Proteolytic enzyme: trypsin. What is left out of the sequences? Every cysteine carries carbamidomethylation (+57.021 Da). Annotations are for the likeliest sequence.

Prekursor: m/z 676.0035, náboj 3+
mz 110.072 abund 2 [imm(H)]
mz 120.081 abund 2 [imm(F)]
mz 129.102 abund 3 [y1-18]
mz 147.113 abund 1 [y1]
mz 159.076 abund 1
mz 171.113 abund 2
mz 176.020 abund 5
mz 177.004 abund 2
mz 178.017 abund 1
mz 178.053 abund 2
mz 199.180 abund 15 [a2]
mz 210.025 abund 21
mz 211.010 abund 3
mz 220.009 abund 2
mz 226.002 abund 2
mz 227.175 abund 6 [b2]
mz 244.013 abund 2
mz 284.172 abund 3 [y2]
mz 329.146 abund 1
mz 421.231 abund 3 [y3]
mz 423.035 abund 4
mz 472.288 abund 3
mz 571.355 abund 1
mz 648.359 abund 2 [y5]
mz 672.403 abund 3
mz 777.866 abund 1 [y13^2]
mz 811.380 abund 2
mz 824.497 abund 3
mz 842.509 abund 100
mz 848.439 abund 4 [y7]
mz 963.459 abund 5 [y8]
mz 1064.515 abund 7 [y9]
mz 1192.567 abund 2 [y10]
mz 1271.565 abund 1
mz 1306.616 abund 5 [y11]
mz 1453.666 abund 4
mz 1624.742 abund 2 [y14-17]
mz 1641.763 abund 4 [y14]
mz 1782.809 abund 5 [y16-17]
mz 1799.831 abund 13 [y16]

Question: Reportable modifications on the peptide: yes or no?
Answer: No, none to report.

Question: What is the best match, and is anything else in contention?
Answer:
1. LLSASTFNQTDAENIHHK	99%

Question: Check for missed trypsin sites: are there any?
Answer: No missed sites.

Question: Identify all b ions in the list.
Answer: b2.